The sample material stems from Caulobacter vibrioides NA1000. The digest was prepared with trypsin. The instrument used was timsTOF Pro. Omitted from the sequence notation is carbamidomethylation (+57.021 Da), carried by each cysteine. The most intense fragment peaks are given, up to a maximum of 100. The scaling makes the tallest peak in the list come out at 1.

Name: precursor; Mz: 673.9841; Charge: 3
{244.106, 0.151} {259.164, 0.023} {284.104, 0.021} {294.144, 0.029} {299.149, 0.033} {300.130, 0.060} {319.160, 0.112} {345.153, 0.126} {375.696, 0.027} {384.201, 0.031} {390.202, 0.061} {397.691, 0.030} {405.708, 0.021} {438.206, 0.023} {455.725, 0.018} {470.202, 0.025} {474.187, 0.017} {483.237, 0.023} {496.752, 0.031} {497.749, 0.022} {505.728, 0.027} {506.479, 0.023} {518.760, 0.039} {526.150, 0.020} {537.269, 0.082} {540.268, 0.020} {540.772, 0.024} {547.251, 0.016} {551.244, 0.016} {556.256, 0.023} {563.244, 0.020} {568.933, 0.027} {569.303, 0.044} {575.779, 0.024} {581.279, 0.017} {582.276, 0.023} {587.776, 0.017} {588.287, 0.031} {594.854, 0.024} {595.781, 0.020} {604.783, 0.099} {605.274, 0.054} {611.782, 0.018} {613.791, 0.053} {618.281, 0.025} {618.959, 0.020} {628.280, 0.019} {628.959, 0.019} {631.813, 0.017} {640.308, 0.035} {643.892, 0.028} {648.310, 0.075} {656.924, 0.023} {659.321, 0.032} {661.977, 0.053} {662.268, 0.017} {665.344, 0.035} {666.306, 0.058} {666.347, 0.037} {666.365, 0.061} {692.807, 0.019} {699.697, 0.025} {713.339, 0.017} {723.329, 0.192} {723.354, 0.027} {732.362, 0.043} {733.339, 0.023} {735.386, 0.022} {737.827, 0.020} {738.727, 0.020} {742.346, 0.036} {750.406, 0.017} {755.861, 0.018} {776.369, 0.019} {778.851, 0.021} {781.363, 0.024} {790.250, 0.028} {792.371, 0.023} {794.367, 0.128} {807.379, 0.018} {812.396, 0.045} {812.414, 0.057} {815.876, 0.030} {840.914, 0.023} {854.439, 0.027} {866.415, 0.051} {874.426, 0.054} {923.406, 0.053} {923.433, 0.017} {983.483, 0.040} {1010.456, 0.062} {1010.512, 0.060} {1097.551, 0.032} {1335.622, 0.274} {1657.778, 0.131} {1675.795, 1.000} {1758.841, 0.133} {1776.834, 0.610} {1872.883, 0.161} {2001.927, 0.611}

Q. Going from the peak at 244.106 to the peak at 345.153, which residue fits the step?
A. A gap of 101.047 fits threonine (T), residue mass 101.048.

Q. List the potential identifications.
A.
- GWTPDRVPTSEAGEFAN(+0.98)GK: good, 95%

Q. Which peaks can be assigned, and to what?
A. 244.11 [b2] | 319.16 [y3] | 345.15 [b3] | 390.20 [y4] | 397.69 [y8++] | 496.75 [b9-H2O++] | 505.73 [y10++] | 537.27 [y5] | 540.27 [b10-H2O++] | 540.77 [b10-H2O++ isotope] | 547.25 [y11-H2O++] | 556.26 [y11++] | 595.78 [y12-H2O++] | 604.78 [y12++] | 605.27 [b11-NH3++] | 613.79 [b11++] | 640.31 [b12-H2O++] | 648.31 [y6-H2O] | 666.31 [y6] | 713.34 [b6] | 723.33 [y7] | 723.35 [y14-H2O++] | 732.36 [y14++] | 733.34 [b14-H2O++] | 742.35 [b14++] | 776.37 [y8-H2O] | 781.36 [y15-NH3++] | 794.37 [y8] | 807.38 [b15-NH3++] | 812.40 [b7] | 815.88 [b15++] | 923.41 [y9] | 1010.46 [y10] | 1010.51 [b9] | 1097.55 [b10] | 1657.78 [y16-H2O] | 1675.80 [y16] | 1758.84 [y17-H2O] | 1776.83 [y17]

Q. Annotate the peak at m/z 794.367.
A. m/z 794.367 is due to y8, that is, the last 8 residues (AGEFANGK), charge 1+.